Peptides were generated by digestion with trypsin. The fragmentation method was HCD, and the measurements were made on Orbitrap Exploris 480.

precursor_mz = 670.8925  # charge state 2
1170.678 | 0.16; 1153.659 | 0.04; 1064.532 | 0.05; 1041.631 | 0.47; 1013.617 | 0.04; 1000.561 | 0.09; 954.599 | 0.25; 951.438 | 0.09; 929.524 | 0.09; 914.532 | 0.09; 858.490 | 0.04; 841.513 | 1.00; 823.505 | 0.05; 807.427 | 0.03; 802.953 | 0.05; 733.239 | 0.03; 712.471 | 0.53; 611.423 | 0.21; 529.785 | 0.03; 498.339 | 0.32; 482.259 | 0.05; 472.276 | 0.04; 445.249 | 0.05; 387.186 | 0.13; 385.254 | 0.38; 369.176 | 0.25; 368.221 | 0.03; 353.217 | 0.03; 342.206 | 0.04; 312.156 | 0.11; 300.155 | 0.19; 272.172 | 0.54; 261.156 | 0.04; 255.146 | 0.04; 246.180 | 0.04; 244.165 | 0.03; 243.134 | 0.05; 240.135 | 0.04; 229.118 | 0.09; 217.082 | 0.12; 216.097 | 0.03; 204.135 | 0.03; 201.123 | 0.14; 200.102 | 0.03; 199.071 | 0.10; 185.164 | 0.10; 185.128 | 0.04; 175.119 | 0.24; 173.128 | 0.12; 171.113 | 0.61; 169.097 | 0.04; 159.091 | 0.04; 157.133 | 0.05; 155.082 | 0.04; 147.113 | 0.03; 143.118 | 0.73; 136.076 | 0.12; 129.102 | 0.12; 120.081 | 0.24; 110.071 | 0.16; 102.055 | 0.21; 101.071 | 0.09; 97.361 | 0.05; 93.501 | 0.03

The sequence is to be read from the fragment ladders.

Neutral mass 1339.770 Da (precursor m/z 670.8925, 2+).

The y ions, taken from the C-terminus, build up from water plus a proton (19.018):
y1 175.119: +156.101 = R
y2 272.172: +97.053 = P
y3 385.254: +113.082 = L/I
y4 498.339: +113.085 = L/I
y5 611.423: +113.084 = L/I
y6 712.471: +101.048 = T
y7 841.513: +129.042 = E
y8 954.599: +113.086 = L/I
y9 1041.631: +87.032 = S
y10 1170.678: +129.047 = E
Subtract the last y ion from the whole peptide (MH+): 170.10 = a gap, perhaps A + V, or G + L/I

Beginning at a proton (1.007), read the b ions from the N-terminus:
b2 171.113: +170.106 = a gap, perhaps A + V, or G + L/I
b3 300.155: +129.042 = E
b4 387.186: +87.031 = S

These singly charged ions give only part of the sequence: [170.106]ESLETLLLPR. L = Leu or Ile.

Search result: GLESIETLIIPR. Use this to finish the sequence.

- GL: calculated 170.106, observed 170.106
Whole peptide: calculated 1339.771 Da, measured 1339.770.

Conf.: 0.99
Marked peaks: 175.12 y(1); 272.17 y(2); 385.25 y(3); 498.34 y(4); 611.42 y(5); 712.47 y(6); 841.51 y(7); 954.60 y(8); 1041.63 y(9); 1170.68 y(10); 171.11 b(2); 300.16 b(3); 387.19 b(4); 255.15 y(2)-NH3; 823.51 y(7)-H2O; 369.18 b(4)-H2O; 482.26 b(5)-H2O; 143.12 a(2); 173.13 internal SI-CO; 199.07 internal ES-H2O; 201.12 internal SI; 217.08 internal ES; 243.13 internal LE; 102.06 E immonium